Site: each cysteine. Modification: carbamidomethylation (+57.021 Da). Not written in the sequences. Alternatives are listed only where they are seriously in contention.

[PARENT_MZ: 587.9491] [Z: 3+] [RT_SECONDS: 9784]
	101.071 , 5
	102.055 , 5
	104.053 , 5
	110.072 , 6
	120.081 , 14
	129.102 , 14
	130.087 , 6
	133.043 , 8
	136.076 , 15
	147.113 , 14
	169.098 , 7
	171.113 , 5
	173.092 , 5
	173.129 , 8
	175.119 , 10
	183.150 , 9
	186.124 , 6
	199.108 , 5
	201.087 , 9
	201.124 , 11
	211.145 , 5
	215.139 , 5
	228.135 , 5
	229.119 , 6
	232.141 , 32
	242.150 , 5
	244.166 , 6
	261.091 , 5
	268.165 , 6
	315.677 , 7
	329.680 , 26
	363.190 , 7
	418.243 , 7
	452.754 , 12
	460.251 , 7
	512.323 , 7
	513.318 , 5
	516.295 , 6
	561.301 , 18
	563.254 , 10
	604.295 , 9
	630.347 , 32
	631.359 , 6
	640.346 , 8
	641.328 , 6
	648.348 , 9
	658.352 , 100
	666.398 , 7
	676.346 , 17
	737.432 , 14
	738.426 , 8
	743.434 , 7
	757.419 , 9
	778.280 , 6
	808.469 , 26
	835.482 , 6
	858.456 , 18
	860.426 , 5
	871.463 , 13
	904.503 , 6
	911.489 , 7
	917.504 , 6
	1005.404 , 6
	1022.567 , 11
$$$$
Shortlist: {"EALCGCTVNVPTLDGR": "about even", "EALCGCSINVPTLDGR": "less likely"}
Different peptides fit this precursor.
Identified fragments for the first candidate:
a(1) 102.055
imm(C(cam)) 133.043
a(2) 173.092
y(1) 175.119
b(2) 201.087
y(2) 232.141
y(6)²⁺ 329.680
y(4) 460.251
y(5) 561.301
y(6)-H2O 640.346
y(6)-NH3 641.328
y(6) 658.352
y(7) 757.419
y(8) 871.463
b(9) 1005.404

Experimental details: Organism: Homo sapiens. Recorded for this sample: material: cell line; strain: IOSE7576. Protease used: trypsin. Ion dissociation was performed by HCD.